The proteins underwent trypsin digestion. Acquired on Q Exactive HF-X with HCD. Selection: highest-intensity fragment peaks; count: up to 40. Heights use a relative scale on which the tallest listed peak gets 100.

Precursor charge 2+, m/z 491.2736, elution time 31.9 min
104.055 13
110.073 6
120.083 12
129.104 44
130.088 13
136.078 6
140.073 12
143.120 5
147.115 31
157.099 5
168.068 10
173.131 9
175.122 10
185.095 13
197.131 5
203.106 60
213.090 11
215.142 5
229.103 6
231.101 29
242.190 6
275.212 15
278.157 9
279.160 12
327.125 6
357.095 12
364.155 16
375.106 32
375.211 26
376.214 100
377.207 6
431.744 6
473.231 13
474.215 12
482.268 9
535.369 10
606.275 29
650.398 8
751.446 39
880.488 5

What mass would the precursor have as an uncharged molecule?
Result 980.533 Da; calc: (m/z − 1.00728) × 2.

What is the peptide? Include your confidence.
TETDFLKK (firm)

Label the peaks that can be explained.
imm F (120.083), y1-H2O+ (129.104), y1-NH3+ (130.088), y1+ (147.115), a2+ (203.106), b2-H2O+ (213.090), b2+ (231.101), internal LK (242.190), y2+ (275.212), internal TDF (364.155), y7-H2O++ (431.744), precursor-H2O++ (482.268), y4+ (535.369), y5+ (650.398), y6+ (751.446), y7+ (880.488)

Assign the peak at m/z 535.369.
The peak at m/z 535.369 comes from y4+, that is, the last 4 residues (FLKK), charge 1+.

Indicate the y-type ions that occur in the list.
y1, y2, y4, y5, y6 and y7.

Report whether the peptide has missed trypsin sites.
Missed cleavage count: 1; located after K7.